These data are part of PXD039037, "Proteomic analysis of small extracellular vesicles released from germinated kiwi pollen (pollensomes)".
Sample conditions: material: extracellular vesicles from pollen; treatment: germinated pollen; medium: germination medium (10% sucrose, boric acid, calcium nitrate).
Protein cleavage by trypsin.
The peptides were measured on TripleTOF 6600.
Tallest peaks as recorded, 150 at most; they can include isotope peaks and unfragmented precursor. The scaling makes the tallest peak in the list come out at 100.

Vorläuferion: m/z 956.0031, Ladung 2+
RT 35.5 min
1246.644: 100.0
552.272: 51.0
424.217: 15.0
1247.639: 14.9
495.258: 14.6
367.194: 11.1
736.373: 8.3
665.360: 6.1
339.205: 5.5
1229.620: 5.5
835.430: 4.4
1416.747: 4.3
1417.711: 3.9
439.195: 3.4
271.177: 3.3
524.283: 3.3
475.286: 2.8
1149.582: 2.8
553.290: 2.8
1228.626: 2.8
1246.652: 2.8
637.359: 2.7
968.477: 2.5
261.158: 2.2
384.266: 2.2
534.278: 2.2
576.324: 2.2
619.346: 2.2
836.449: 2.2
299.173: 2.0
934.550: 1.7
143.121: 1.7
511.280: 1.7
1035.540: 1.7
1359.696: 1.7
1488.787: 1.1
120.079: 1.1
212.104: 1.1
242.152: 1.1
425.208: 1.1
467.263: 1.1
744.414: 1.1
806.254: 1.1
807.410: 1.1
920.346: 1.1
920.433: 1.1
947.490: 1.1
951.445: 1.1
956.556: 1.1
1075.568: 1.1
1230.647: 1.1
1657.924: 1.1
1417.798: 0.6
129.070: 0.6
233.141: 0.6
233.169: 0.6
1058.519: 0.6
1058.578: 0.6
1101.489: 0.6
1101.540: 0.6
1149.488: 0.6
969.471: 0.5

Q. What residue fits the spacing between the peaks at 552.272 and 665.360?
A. The separation is 113.088, consistent with leucine or isoleucine (L/I) at residue mass 113.084.

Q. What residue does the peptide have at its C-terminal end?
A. Lysine, K.

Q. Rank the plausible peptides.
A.
1. [Gln->pyro-Glu]-QAALGAGIPNTVVC[Carbamidomethyl]TTINK - very strong

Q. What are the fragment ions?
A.
mz,ion
212.104,int. PN
261.158,y2
367.194,b4
424.217,b5
467.263,a6
475.286,y4
495.258,b6
524.283,a7
534.278,b7-H2O
552.272,b7
576.324,y5
665.360,b8
736.373,y6
744.414,b9-H2O
835.430,y7
947.490,prec-NH3++
1035.540,y9
1058.578,b12-H2O
1149.582,y10
1228.626,y11-H2O
1229.620,y11-NH3
1246.644,y11
1247.639,y11 isotope
1416.747,y13
1657.924,y16

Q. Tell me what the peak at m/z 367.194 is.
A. The signal at m/z 367.194 corresponds to b4, namely the first 4 residues (QAAL), charge 1+.

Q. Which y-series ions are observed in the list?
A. y2, y4, y5, y6, y7, y9, y10, y11, y13 and y16.

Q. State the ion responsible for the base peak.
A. For m/z 1246.644, the assignment is y11: the last 11 residues (PNTVVCTTINK), charge 1+.